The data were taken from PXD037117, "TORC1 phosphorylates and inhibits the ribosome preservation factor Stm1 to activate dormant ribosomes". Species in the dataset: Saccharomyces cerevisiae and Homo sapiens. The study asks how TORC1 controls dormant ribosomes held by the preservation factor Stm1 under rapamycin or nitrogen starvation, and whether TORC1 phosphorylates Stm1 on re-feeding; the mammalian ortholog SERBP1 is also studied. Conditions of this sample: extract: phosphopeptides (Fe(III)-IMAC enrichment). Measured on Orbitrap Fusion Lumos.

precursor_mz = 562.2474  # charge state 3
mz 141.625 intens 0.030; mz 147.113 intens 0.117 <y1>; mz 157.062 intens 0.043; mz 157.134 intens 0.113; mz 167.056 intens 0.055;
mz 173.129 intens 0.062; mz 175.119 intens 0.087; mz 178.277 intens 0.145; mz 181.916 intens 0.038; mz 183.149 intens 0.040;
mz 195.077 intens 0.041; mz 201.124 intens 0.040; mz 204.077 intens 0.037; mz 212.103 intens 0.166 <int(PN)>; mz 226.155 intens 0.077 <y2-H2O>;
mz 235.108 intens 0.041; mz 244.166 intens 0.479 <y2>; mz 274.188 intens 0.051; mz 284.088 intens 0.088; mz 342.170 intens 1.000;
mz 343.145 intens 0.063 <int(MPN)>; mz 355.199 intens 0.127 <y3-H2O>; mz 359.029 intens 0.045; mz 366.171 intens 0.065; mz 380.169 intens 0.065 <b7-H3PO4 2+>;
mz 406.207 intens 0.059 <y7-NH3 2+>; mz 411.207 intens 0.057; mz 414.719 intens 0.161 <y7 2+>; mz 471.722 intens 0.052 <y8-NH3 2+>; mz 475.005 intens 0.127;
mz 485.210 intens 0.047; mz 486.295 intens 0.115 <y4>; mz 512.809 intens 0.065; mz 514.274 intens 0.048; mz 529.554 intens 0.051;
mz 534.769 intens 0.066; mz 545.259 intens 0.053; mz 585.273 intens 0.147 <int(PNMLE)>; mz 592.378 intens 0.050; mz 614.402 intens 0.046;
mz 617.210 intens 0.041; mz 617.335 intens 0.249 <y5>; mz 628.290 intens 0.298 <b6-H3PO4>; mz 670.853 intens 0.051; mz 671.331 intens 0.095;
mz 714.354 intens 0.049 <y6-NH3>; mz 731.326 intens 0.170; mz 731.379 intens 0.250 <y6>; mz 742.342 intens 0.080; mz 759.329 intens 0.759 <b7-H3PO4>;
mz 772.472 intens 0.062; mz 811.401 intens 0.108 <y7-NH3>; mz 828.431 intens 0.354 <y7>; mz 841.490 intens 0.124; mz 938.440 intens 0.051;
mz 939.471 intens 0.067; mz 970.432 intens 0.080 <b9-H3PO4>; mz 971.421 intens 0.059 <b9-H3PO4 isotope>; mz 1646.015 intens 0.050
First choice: MDRGVS(ph)MPNMLEPK - 99%
Elemental formula: C66H114N19O24PS3 | Intensity explained: 53% | Bond coverage: 6 of 13 | Measured neutral mass: 1683.720 Da | Order not fixed by the main ion series: M1-M7, L11-E12